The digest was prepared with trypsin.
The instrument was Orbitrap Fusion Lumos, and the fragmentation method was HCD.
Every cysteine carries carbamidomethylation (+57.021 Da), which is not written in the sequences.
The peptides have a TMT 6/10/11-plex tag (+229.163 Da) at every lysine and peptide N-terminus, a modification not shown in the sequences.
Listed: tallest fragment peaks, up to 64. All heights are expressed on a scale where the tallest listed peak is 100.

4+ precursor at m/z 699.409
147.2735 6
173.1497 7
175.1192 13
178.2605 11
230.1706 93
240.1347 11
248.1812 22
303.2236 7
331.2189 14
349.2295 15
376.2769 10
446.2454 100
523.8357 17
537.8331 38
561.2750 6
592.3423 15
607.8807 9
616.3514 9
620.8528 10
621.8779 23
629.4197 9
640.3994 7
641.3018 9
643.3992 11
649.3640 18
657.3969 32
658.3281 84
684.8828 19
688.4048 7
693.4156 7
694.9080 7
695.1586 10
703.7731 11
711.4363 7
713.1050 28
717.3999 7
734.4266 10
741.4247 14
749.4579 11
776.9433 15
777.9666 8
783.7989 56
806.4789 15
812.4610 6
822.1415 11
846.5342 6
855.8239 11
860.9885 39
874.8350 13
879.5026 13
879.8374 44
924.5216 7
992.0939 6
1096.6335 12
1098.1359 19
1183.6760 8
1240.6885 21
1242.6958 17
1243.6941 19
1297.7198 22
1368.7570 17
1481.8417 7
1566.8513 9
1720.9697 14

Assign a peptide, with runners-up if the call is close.
TN[+0.9840]GLTKPAALAGGPAKPGGAGGSR (confidence 99%)

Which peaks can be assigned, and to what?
{"b2": 446.2454, "whole tag": 230.1706, "y8": 658.3281, "y22(3+)": 783.7989, "y18(2+)": 860.9885, "b6(2+)": 537.8331, "b9(2+)": 657.3969, "b16(3+)": 713.1050, "b8(2+)": 621.8779, "y13": 1297.7198, "y12": 1240.6885, "y14(2+)": 684.8828, "y13(2+)": 649.3640, "y14": 1368.7570, "y11(2+)": 592.3423, "b13(2+)": 806.4789, "y16(2+)": 776.9433, "b1": 331.2189, "y18": 1720.9697, "y15(2+)": 741.4247, "y1": 175.1192, "internal PAA": 240.1347, "b11(2+)": 749.4579, "y23(3+)": 822.1415, "y12(2+)": 620.8528, "precursor-NH3(4+)": 695.1586, "b4": 616.3514, "y8-NH3": 641.3018, "internal GLTK": 629.4197, "b12(2+)": 777.9666, "y11": 1183.6760, "y15": 1481.8417, "a1": 303.2236, "b5": 717.3999, "y19(3+)": 693.4156, "precursor-H2O(4+)": 694.9080, "y7": 561.2750, "y17(2+)": 812.4610}